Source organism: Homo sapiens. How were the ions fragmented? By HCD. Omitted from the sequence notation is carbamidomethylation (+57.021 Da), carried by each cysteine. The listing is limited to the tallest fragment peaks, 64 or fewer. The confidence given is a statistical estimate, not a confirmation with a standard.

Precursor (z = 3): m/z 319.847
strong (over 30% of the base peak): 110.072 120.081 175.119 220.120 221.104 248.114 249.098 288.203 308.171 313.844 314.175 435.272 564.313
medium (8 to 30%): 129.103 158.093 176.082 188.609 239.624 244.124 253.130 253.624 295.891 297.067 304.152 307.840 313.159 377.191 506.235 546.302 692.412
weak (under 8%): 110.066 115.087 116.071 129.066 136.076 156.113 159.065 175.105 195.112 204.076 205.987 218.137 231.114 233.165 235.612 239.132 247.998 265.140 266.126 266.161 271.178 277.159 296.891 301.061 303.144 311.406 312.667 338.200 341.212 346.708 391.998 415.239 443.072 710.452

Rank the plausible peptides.
QHKEFLR (confidence 85%); alternatively QHKEFIR (confidence 15%)

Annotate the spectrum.
110.072 -> immonium H, 120.081 -> immonium F, 158.093 -> y1-NH3, 175.119 -> y1, 188.609 -> b3-H2O^2+, 218.137 -> y3^2+, 248.114 -> b2-H2O, 249.098 -> b2-NH3, 253.130 -> b4-H2O^2+, 253.624 -> b4-NH3^2+, 266.126 -> b2, 266.161 -> internal HK, 271.178 -> y2-NH3, 277.159 -> y6^3+, 288.203 -> y2, 313.844 -> prec-H2O^3+, 314.175 -> prec-NH3^3+, 338.200 -> y5-NH3^2+, 346.708 -> y5^2+, 377.191 -> b3-NH3, 415.239 -> y6^2+, 435.272 -> y3, 506.235 -> b4-NH3, 546.302 -> y4-H2O, 564.313 -> y4, 692.412 -> y5